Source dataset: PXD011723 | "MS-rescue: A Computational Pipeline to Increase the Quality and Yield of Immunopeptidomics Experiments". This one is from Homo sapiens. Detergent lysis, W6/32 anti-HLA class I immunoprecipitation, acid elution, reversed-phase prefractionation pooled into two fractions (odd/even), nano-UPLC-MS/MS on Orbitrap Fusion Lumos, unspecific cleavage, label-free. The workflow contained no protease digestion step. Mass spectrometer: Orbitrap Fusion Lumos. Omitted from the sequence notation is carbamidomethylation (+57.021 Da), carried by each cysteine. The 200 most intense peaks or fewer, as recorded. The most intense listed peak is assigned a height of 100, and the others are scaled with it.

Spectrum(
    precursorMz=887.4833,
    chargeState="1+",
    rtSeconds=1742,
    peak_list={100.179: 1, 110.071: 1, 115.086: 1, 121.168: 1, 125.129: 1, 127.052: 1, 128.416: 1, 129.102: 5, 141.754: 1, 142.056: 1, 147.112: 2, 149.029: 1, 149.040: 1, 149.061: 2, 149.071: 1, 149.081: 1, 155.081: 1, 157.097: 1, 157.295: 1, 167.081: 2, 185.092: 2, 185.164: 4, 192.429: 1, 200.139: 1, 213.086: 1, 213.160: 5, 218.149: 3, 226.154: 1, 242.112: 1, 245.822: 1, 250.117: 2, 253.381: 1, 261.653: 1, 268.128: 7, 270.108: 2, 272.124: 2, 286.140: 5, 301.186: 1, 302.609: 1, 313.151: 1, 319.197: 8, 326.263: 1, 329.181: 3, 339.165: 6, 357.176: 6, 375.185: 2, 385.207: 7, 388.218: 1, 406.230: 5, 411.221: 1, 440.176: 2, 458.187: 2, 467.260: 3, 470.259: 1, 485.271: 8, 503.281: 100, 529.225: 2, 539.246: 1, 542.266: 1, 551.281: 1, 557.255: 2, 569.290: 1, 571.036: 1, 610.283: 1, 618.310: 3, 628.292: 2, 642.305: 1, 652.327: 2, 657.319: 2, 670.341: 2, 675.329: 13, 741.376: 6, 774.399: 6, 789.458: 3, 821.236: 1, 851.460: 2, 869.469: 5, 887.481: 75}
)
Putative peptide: IVGDPSTAK [0.99]
Modifications: none
Theoretical neutral mass: 886.4760 Da
Explained intensity: 83%
Bonds covered: 8 of 8
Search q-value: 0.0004
Protein: DNA replication licensing factor MCM6 (MCM6, Q14566)
Species: Homo sapiens
Order not shown by the fragments: none
Labelled peaks: y1-H2O = 129.102, y1 = 147.112, internal VG = 157.097, internal PS-H2O = 167.081, internal PS = 185.092, a2 = 185.164, y2-H2O = 200.139, internal DP = 213.086, b2 = 213.160, y2 = 218.149, internal PST-H2O = 268.128, internal GDP = 270.108, internal VGD = 272.124, internal PST = 286.140, y3-H2O = 301.186, y3 = 319.197, internal PSTA = 357.176, b4 = 385.207, y4-H2O = 388.218, y4 = 406.230, y5-H2O = 485.271, y5 = 503.281, b6-H2O = 551.281, b6 = 569.290, y6 = 618.310, b7-H2O = 652.327, y7-H2O = 657.319, b7 = 670.341, y7 = 675.329, b8 = 741.376, y8 = 774.399, prec-H2O = 869.469, prec = 887.481